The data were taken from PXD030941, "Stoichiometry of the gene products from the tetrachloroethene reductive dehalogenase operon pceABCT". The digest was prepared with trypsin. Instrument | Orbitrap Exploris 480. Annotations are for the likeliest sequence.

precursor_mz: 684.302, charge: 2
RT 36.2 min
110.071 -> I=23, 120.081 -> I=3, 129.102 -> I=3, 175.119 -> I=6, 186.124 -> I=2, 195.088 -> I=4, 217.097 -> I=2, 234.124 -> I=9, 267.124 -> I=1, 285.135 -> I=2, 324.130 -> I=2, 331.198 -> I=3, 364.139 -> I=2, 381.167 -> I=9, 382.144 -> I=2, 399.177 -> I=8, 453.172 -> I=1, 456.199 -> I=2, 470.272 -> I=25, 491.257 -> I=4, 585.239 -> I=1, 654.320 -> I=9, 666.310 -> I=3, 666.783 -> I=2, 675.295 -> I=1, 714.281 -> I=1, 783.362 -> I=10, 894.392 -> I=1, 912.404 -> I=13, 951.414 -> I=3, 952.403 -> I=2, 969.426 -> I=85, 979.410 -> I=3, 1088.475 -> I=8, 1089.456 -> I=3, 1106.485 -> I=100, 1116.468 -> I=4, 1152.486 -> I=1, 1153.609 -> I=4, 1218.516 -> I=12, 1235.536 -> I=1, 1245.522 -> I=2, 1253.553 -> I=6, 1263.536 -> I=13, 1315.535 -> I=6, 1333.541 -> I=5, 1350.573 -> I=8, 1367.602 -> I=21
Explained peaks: 110.071 imm. H; 120.081 imm. F; 175.119 y(1); 195.088 int. HG; 234.124 a(2); 285.135 int. FH; 324.130 int. HGE; 381.167 b(3)-H2O; 399.177 b(3); 453.172 int. HGEE; 456.199 b(4); 491.257 y(4); 585.239 b(5); 654.320 y(5); 675.295 precursor-H2O++; 714.281 b(6); 783.362 y(6); 894.392 y(7)-H2O; 912.404 y(7); 951.414 y(8)-H2O; 952.403 y(8)-NH3; 969.426 y(8); 1088.475 y(9)-H2O; 1089.456 y(9)-NH3; 1106.485 y(9); 1235.536 y(10)-H2O; 1253.553 y(10); 1367.602 precursor
Match: NFHGEEYSTQR [confident]
Modified residues: none; Chemical formula: C58H82N18O21; Calculated monoisotopic mass: 1366.5902 Da; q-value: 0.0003; Neutral mass: 1366.589 Da